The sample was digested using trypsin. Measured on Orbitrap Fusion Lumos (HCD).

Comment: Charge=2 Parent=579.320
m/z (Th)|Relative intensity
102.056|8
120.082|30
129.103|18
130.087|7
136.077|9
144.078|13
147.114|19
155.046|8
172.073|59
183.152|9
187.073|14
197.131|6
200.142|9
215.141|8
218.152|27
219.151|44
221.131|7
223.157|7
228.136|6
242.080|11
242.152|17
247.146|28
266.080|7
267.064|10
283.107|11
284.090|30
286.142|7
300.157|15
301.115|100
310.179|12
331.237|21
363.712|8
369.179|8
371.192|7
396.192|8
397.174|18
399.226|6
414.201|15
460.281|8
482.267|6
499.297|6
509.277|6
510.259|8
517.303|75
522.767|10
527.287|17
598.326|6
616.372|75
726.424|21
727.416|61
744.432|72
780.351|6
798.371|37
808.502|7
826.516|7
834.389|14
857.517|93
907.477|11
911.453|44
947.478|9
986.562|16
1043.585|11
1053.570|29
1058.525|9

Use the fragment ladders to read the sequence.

Precursor m/z 579.320, charge 2+, neutral mass 1156.625 Da.

The y series is read from the C-terminus and starts from water plus a proton (19.018):
y1 147.114: +128.096 = K
y2 218.152: +71.038 = A
y3 331.237: +113.085 = L/I
y4 460.281: +129.044 = E
y5 517.303: +57.022 = G
y6 616.372: +99.069 = V
y7 744.432: +128.060 = Q
y8 857.517: +113.085 = L/I
y9 986.562: +129.045 = E
y10 1043.585: +57.023 = G
What remains between the final y ion and the whole peptide (MH+)? 114.05 = N

The b ions, taken from the N-terminus, build up from a proton (1.007):
b2 172.073: +171.066 = a gap (could be G + N, in either order)
b3 301.115: +129.042 = E
b4 414.201: +113.086 = L/I

The peptide that matches is NGEIQVGEIAK, with a calculated mass of 1156.609 Da. Note that the steps do not separate L from I.

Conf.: good
Ion assignments: 102.056 [imm. E], 129.103 [y1-H2O], 130.087 [y1-NH3], 144.078 [a2], 147.114 [y1], 155.046 [b2-NH3], 172.073 [b2], 187.073 [int(GE)], 200.142 [y2-H2O], 218.152 [y2], 228.136 [int(QV)], 242.152 [int(IQ)], 283.107 [b3-H2O], 284.090 [b3-NH3], 286.142 [int(VGE)], 300.157 [int(GEI)], 301.115 [b3], 331.237 [y3], 363.712 [y7-H2O^2], 396.192 [b4-H2O], 397.174 [b4-NH3], 399.226 [int(VGEI)], 414.201 [b4], 460.281 [y4], 499.297 [y5-H2O], 517.303 [y5], 616.372 [y6], 726.424 [y7-H2O], 744.432 [y7], 857.517 [y8], 986.562 [y9], 1043.585 [y10]